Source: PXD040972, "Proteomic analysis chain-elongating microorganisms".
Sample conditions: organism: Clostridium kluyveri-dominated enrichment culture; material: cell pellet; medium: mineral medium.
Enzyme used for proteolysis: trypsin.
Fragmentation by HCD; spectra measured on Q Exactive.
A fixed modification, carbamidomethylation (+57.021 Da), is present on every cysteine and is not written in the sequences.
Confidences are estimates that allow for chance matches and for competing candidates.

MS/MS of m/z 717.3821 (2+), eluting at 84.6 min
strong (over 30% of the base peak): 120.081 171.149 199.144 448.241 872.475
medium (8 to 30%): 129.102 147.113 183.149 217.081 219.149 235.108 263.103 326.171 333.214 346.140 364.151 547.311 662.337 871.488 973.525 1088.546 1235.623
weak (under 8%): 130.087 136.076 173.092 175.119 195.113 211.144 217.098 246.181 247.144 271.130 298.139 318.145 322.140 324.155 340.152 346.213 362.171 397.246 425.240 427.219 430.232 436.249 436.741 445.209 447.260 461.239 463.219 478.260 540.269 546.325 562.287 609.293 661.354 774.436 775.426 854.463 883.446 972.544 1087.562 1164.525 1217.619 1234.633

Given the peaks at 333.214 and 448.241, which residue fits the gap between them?
The match is asparagine (N) with deamidation: gap 115.027, residue mass 115.027.

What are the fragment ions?
y1 at 147.113, y2 at 246.181, y3 at 333.214, y4 at 448.241, y5 at 547.311, y6 at 662.337, y7 at 775.426, y8 at 872.475, y8^2+ at 436.741, y9 at 973.525, y10 at 1088.546, y11 at 1235.623, b2 at 199.144, b3 at 346.213, b4 at 461.239, b5 at 562.287, y1-18 at 129.102, y1-17 at 130.087, y4-18 at 430.232, y8-18 at 854.463, y9-18^2+ at 478.260, y11-18 at 1217.619, a2 at 171.149, internal-PI-28 at 183.149, internal-PI at 211.144, internal-DT at 217.081, internal-VF-28 at 219.149, internal-FD-28 at 235.108, internal-VF at 247.144, internal-FD at 263.103, internal-PID at 326.171, internal-FDT-18 at 346.140, internal-VFD at 362.171, internal-FDT at 364.151, internal-PIDV at 425.240, internal-DTPI at 427.219, internal-VFDT at 463.219, internal-PIDVN[Deamidated] at 540.269, immonium F at 120.081

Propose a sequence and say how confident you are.
1. VVFDTPIDVN[Deamidated]SVK, 95%

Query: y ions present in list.
y1, y2, y3, y4, y5, y6, y7, y8, y9, y10 and y11.

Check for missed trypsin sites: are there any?
No missed sites.

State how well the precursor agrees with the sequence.
Using the theoretical m/z of 717.3798, one obtains an error of +3.3 ppm.

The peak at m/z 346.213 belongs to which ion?
That peak, m/z 346.213, is b3: the first 3 residues (VVF), charge 1+.